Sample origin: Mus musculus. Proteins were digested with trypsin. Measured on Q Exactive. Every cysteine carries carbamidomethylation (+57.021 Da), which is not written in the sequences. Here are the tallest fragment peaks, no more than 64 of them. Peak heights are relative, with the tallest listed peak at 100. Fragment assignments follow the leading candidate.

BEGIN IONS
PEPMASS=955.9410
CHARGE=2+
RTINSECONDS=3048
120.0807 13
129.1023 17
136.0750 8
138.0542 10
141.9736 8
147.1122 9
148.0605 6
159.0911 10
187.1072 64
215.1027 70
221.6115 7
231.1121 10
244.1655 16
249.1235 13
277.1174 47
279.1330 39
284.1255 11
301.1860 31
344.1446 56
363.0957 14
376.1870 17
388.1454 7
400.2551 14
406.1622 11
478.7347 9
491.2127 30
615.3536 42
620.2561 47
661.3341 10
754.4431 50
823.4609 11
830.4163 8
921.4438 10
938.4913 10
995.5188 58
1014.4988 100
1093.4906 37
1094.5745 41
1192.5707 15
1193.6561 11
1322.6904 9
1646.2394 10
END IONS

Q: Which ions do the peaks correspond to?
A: y1 +K 147.1122; y2 +P 244.1655; y3 +G 301.1860; y4 +V 400.2551; y7 +PEK 754.4431; y8 +S[+79.9663] 921.4438; y10 +GD 1093.4906; b2 +DV 215.1027; b3 +E 344.1446; b4 +F 491.2127; b5 +E 620.2561; y1-H2O 129.1023; y8-H3PO4 823.4609; y9-H3PO4 938.4913; y10-H3PO4 995.5188; y11-H3PO4 1094.5745; y12-H3PO4 1193.6561; y13-H3PO4 1322.6904; a2 187.1072; internal EF-CO 249.1235; internal EF 277.1174; internal VEF 376.1870; internal EFE 406.1622; imm F 120.0807

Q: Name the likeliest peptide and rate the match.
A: DVEFEVVGDS[+79.9663]PEKVGPK
Confidence in the match: 0.99

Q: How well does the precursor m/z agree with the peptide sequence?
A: Calculated m/z 955.9428 implies an error of -1.9 ppm.